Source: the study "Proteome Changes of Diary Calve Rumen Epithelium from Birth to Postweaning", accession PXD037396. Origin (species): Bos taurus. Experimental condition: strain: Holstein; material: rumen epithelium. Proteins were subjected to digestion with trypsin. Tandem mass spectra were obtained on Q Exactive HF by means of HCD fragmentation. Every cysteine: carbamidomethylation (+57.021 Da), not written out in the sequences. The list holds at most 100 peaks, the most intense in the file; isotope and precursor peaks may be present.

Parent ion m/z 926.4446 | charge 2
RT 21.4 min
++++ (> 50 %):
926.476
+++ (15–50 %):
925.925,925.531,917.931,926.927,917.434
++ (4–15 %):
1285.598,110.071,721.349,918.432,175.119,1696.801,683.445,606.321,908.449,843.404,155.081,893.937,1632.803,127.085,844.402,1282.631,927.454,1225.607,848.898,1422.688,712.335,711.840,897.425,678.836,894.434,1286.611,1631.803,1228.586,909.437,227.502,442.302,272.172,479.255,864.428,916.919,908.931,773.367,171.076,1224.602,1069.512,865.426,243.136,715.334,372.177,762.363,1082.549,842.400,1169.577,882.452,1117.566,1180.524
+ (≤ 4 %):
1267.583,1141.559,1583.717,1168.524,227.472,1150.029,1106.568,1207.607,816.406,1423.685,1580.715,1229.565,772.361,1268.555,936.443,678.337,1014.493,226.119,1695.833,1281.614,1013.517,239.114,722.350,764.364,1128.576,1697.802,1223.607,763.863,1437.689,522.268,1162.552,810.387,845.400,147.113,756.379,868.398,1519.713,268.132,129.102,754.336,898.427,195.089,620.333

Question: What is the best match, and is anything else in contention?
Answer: QSLTHGSSGYIN(+0.98)SSGSLR
Probability: 98%
Alternatives: none found

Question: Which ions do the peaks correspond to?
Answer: 110.071 is imm(H), 175.119 is y1, 606.321 is y6, 711.840 is y14++, 712.335 is y14++ iso1, 721.349 is y7, 722.350 is y7 iso1, 762.363 is y15++, 810.387 is y16-NH3++, 816.406 is y8-H2O, 917.434 is prec-H2O++, 917.931 is prec-NH3++, 918.432 is prec-NH3++ iso1, 1141.559 is y11, 1228.586 is y12, 1229.565 is b12-NH3, 1267.583 is y13-H2O, 1268.555 is y13-NH3, 1285.598 is y13, 1286.611 is y13 iso1, 1422.688 is y14, 1423.685 is y14 iso1

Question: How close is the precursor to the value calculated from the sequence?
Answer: Error in ppm: -0.7 (calculated m/z 926.4452).

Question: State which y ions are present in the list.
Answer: y1, y6, y7, y11, y12, y13, y14 and y15.

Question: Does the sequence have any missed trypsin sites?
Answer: It has none.

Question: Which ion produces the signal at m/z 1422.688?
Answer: The peak at m/z 1422.688 is assigned to y14, which represents the last 14 residues (HGSSGYINSSGSLR), charge 1+.